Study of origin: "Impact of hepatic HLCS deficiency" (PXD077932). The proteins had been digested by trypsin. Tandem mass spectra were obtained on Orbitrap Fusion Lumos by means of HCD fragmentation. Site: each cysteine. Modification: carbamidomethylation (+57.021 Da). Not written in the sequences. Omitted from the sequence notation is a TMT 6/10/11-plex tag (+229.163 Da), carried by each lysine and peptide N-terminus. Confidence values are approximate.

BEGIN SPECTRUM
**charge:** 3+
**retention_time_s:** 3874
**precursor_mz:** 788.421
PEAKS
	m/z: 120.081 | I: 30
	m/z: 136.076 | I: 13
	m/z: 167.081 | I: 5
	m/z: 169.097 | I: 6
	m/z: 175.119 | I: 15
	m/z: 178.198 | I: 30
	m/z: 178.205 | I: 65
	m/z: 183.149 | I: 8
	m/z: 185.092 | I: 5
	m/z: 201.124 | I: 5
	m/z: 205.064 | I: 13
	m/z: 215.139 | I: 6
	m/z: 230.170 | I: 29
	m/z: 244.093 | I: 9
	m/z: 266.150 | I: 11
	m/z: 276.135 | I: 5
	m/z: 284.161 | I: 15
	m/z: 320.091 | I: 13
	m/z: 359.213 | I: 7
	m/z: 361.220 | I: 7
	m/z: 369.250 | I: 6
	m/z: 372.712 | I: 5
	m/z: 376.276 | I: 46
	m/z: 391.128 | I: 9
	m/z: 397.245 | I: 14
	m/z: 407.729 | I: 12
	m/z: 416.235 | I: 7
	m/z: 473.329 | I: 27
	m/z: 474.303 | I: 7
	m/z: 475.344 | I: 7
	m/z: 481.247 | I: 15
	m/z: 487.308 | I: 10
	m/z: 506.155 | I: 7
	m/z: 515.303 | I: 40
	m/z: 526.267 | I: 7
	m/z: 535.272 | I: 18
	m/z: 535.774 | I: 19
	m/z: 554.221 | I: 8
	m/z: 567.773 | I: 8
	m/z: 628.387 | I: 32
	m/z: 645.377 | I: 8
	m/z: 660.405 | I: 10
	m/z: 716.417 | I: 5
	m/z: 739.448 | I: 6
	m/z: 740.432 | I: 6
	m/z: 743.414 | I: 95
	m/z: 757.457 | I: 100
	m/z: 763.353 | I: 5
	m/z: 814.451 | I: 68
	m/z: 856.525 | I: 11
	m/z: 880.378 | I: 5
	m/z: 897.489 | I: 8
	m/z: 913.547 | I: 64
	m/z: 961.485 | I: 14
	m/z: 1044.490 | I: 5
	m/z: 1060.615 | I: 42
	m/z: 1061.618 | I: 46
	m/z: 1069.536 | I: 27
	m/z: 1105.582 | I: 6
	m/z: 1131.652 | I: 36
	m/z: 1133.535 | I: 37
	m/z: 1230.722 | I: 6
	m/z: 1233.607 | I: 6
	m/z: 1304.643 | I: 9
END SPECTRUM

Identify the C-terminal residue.
R = arginine.

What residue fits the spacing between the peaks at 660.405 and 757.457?
For a gap of 97.052, the match is proline (P), with residue mass 97.053.

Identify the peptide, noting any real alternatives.
EGVLDAM[Oxidation]GDVAFGVPSVIVSR
Confidence: 99%

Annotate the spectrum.
120.081 is imm(F), 167.081 is PS-H2O internal, 175.119 is y1, 185.092 is PS internal, 205.064 is M[Oxidation]G internal, 230.170 is intact tag, 266.150 is VPS-H2O internal, 276.135 is AFG internal, 284.161 is VPS internal, 320.091 is M[Oxidation]GD internal, 359.213 is b1, 361.220 is y3, 391.128 is DAM[Oxidation]G internal, 397.245 is PSVI internal, 416.235 is b2, 474.303 is y4, 487.308 is a3, 515.303 is b3, 628.387 is b4, 660.405 is y6, 739.448 is y7-H2O, 740.432 is y7-NH3, 743.414 is b5, 757.457 is y7, 814.451 is b6, 856.525 is y8, 897.489 is b7-CH4SO, 913.547 is y9, 961.485 is b7, 1060.615 is y10, 1061.618 is y10+i, 1069.536 is b9-CH4SO, 1131.652 is y11, 1133.535 is b9, 1230.722 is y12